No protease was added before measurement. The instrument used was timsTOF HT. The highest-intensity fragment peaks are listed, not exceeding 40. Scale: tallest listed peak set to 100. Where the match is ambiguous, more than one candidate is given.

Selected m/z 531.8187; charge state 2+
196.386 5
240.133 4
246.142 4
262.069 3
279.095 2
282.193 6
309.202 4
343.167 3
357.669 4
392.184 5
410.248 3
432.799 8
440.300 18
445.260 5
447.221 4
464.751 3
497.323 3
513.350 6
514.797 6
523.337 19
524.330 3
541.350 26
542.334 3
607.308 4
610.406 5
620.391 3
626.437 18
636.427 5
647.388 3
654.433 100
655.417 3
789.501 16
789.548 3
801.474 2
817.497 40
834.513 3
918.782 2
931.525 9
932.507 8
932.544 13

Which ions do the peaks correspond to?
mz,ion
246.14,y2
440.30,b4
541.35,b5
654.43,b6
817.50,b7
931.53,b8
392.18,y3-NH3
309.20,b3-H2O
523.34,b5-H2O
636.43,b6-H2O
513.35,a5
626.44,a6
789.50,a7

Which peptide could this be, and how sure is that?
RGILTLYNL 0.99

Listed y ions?
y2.

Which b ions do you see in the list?
b4, b5, b6, b7 and b8.

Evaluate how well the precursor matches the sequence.
The m/z should be 531.8189 in theory, so the error is -0.5 ppm.